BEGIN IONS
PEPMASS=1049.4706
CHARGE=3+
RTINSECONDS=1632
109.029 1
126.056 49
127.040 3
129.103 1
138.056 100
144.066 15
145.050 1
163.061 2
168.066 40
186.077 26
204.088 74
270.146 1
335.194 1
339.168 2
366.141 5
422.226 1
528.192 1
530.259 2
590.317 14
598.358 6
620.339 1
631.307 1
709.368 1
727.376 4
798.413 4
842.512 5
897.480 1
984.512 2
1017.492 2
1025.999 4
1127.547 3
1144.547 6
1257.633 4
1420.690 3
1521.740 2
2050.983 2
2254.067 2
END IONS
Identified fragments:
| m/z | ion |
|---|---|
| 129.10 | y1-H2O |
| 138.06 | oxonium HexNAc fragment |
| 144.07 | oxonium HexNAc fragment |
| 168.07 | oxonium HexNAc-2H2O |
| 186.08 | oxonium HexNAc-H2O |
| 204.09 | oxonium HexNAc |
| 270.15 | b3-H2O |
| 335.19 | y3 |
| 366.14 | oxonium HexHexNAc |
| 422.23 | y4 |
| 528.19 | oxonium Hex2HexNAc |
| 530.26 | b5 |
| 590.32 | y6 |
| 631.31 | b6 |
| 709.37 | y7-H2O |
| 727.38 | y7 |
| 798.41 | y8 |
| 897.48 | y9 |
| 984.51 | y10 |
| 1026.00 | Y0++ |
| 1127.55 | Y1++ |
| 1144.55 | y11 |
| 1257.63 | y12 |
| 1420.69 | y13 |
| 1521.74 | y14 |
| 2050.98 | Y0 |
| 2254.07 | Y1 |
Assignment: SSLN[+1095.3966]QTYIC[+57.0215]SVAHPASSTK 90%
Modifications: an N-glycan of composition HexNAc3Hex3 on N4 and carbamidomethylation on C9
Chemical formula: C128H208N28O61S
Monoisotopic mass: 3145.3755 Da
Cleavages seen: 11 of 18
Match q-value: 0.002
Protein: Immunoglobulin heavy constant mu (IGHM, H9GZQ9)
Observed mass: 3145.390 Da
Order not fixed by the main ion series: S1-Q5, P14-A15, S17-K19

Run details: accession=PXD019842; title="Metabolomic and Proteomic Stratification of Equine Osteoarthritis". Organism of origin: Equus caballus. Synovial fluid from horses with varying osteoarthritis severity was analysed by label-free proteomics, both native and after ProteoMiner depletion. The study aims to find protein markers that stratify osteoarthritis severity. Conditions of this sample: material: synovial fluid; extract: native (no depletion). Digest: trypsin. What were the spectra measured on? Q Exactive.